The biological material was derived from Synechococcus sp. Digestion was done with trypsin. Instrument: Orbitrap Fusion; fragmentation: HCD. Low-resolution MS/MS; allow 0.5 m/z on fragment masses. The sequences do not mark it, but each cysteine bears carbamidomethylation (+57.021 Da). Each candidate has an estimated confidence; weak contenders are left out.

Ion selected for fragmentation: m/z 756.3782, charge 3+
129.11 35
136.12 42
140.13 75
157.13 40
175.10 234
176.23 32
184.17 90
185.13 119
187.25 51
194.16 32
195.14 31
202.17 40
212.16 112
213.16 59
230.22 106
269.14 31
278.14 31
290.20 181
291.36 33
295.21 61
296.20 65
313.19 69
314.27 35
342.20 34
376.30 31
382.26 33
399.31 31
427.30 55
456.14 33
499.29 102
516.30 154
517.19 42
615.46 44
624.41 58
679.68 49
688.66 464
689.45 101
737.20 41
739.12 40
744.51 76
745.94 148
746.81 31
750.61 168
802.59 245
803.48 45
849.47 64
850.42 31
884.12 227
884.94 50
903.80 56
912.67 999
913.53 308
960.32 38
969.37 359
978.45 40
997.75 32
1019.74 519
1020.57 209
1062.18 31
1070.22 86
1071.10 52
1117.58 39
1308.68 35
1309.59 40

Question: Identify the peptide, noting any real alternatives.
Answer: QTTLGYIDQLRESFVPEDR
Certainty: confident

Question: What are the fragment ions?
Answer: 136.12 [imm. Y], 157.13 [y1-H2O], 175.10 [y1], 202.17 [a2], 212.16 [b2-H2O], 230.22 [b2], 290.20 [y2], 313.19 [b3-H2O], 427.30 [b4-NH3], 499.29 [y4-NH3], 516.30 [y4], 517.19 [y4 isotope], 624.41 [y10++], 688.66 [y11++], 745.94 [y12++], 750.61 [p-H2O+++], 802.59 [y13++], 849.47 [y7], 850.42 [y7 isotope], 884.12 [y14++], 912.67 [y15++], 969.37 [y16++], 978.45 [y8], 1019.74 [y17++], 1070.22 [y18++], 1117.58 [y9-NH3]

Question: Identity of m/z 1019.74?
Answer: m/z 1019.74 is identified as y17++, representing the last 17 residues (TLGYIDQLRESFVPEDR), charge 2+.